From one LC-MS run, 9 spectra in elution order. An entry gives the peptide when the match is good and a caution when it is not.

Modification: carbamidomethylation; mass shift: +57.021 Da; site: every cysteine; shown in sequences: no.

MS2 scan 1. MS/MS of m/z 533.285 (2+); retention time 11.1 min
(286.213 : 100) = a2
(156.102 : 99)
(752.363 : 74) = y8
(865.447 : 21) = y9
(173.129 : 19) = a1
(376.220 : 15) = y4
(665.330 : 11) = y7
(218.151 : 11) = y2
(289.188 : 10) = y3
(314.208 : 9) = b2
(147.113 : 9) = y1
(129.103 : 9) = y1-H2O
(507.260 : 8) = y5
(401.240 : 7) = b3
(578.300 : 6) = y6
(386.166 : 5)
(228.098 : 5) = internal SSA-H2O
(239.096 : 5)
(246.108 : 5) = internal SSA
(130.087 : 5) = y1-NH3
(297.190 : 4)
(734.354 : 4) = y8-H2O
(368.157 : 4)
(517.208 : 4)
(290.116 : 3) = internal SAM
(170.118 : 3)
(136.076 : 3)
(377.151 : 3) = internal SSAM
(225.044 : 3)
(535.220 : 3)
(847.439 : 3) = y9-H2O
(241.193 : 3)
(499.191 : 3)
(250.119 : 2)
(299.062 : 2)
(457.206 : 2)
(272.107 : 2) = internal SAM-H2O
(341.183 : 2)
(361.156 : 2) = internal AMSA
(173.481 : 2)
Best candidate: K(lac)LSSAMSAAK - 90%
Calculated mass: 1064.5536 Da; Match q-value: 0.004

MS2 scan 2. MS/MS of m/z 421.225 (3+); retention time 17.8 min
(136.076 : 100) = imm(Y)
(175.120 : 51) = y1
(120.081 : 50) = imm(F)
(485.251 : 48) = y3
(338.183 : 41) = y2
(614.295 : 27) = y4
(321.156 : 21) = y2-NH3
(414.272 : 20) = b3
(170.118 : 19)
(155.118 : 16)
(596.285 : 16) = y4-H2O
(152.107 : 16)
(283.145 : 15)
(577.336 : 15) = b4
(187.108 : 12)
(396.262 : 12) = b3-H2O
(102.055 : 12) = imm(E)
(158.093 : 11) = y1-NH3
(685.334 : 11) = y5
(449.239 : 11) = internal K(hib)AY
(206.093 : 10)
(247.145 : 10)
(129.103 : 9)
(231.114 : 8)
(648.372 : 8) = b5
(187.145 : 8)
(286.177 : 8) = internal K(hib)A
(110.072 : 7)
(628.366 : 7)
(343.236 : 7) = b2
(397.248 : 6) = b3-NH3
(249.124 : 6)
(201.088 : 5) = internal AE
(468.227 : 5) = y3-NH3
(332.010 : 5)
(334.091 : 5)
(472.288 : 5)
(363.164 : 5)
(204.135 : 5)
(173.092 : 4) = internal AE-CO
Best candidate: KK(hib)AYAEFYR - 50% / K(hib)KAYAEFYR - 40%

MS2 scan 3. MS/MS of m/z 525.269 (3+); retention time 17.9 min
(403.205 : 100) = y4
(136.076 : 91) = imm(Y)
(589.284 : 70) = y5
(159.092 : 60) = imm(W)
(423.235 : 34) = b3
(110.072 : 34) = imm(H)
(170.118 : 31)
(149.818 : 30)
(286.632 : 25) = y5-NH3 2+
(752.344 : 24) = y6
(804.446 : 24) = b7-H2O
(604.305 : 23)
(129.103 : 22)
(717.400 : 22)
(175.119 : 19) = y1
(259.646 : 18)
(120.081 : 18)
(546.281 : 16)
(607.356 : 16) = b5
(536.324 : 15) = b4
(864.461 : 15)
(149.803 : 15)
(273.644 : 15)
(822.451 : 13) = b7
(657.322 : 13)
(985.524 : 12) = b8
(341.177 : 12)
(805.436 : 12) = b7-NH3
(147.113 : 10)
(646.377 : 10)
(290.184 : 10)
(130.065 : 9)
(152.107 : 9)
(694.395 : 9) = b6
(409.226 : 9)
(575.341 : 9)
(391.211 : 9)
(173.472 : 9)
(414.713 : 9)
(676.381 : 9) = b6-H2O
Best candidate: AK(hib)HLASQYWGGNR - 90%
Calculated mass: 1572.7797 Da; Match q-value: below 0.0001

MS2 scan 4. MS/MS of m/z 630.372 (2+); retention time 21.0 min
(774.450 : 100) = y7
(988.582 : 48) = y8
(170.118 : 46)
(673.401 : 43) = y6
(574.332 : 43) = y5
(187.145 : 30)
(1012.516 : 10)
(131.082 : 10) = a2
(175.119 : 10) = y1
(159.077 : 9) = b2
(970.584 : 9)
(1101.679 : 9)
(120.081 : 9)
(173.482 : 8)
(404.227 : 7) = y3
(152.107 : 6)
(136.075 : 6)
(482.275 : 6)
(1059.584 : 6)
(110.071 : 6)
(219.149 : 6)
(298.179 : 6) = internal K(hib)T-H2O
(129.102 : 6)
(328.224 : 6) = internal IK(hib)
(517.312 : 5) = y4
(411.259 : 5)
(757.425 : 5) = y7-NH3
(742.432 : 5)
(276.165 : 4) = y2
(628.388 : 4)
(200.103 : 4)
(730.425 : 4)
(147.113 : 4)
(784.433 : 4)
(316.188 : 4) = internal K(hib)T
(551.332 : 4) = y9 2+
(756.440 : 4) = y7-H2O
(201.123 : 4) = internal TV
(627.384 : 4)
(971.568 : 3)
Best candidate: SAIK(hib)TVGLQTR - 90%
Calculated mass: 1258.7245 Da; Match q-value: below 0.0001

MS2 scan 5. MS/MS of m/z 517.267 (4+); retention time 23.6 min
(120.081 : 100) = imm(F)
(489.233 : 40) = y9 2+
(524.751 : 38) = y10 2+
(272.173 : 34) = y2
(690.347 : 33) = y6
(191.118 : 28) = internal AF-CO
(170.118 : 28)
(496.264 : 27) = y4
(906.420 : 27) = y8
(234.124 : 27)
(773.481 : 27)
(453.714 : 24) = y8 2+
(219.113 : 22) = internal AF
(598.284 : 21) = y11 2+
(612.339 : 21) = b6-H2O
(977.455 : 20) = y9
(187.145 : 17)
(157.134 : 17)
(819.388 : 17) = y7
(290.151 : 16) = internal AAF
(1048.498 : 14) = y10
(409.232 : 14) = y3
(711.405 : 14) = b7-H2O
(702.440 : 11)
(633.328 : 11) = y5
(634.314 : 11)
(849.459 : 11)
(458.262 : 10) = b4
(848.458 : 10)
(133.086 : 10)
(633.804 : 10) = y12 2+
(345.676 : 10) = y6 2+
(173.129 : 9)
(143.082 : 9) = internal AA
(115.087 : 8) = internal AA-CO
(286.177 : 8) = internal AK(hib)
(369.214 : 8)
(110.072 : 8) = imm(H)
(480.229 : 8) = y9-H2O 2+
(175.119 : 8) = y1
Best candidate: ATAK(hib)ATVAAFAASEGHSHPR - 90%
Calculated mass: 2065.0341 Da; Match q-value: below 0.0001

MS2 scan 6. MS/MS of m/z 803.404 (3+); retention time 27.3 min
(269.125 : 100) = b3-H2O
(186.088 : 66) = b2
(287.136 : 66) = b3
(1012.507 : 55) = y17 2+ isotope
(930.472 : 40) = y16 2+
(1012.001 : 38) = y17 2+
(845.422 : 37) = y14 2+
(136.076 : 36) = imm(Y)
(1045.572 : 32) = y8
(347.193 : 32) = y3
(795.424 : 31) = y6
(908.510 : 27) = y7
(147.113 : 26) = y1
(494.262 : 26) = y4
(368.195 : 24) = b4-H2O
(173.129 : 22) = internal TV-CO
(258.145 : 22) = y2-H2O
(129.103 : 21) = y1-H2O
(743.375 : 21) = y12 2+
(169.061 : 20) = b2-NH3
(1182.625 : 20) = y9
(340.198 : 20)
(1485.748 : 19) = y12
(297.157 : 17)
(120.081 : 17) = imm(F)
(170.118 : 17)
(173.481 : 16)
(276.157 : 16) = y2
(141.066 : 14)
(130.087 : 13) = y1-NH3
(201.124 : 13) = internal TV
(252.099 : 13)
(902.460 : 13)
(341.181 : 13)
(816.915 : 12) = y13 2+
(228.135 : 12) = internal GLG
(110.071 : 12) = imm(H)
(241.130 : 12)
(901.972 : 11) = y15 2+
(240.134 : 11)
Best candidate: ANTVYGLGFSSEHHLSK(hib)FAEK - 85%
Calculated mass: 2407.1808 Da; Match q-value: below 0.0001

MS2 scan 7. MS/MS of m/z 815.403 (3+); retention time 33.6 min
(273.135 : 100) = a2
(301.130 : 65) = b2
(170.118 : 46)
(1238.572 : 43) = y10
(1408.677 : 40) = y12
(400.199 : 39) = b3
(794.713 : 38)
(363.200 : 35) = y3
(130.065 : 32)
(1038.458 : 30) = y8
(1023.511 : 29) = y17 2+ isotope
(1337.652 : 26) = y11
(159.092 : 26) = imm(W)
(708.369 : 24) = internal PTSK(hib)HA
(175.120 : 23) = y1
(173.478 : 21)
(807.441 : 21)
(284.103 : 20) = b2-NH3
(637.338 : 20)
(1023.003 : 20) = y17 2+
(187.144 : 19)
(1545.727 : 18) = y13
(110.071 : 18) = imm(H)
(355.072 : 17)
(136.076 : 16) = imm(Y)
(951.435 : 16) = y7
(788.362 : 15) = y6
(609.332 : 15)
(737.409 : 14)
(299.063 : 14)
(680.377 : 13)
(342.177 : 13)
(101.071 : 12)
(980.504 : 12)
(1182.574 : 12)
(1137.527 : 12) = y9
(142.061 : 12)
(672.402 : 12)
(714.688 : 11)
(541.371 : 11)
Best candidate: NWVPTSK(hib)HAVTVSYFYDSTR - 75%

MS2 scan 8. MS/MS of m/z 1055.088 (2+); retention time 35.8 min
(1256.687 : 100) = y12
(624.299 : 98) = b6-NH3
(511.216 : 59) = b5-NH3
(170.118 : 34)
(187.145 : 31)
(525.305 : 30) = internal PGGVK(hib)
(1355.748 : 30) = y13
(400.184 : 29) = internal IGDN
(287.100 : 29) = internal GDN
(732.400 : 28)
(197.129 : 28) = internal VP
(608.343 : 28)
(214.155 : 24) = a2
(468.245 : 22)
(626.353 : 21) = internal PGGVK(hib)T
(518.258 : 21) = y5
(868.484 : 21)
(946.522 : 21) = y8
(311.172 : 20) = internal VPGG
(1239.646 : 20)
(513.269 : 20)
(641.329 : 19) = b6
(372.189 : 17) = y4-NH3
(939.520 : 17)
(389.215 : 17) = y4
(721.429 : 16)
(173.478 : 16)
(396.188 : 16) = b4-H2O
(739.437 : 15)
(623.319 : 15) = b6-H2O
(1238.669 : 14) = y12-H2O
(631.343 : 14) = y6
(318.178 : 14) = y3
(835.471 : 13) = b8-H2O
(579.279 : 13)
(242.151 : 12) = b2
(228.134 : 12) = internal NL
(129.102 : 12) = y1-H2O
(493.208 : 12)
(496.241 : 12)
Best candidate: QIGDNLIVPGGVK(hib)TIEANGK - 90%
Calculated mass: 2108.1477 Da; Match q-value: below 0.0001

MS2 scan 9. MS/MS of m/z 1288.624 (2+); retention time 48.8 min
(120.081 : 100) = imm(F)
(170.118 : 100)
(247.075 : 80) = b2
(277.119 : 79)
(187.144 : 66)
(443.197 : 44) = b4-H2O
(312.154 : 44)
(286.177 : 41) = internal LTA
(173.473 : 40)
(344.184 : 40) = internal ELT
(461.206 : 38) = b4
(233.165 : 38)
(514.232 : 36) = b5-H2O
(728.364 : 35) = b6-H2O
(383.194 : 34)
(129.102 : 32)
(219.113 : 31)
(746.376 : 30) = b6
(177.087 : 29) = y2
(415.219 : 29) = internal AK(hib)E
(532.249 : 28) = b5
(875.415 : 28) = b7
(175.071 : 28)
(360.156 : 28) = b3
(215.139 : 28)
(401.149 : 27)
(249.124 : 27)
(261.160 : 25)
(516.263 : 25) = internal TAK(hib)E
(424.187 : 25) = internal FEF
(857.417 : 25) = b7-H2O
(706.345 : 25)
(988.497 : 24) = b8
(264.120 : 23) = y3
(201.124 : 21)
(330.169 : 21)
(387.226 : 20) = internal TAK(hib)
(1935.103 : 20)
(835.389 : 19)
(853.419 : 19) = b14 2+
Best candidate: MDLTAK(hib)ELTEEKETAFEFLSSA - 40%

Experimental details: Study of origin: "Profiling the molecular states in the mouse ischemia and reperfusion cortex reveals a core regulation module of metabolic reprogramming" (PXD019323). The sample comes from Mus musculus. The study examines how lactate accumulating during the ischemia stage of ischemic stroke affects brain injury through protein lysine lactylation. Label-free proteome and lactylproteome profiling compared mouse ischemic cortex from sham mice, mice after 6 h ischemia, and mice after 1.5 h ischemia plus 24 h reperfusion, with three replicates per group. Proteins were digested with trypsin. Setup: Q Exactive Plus, HCD.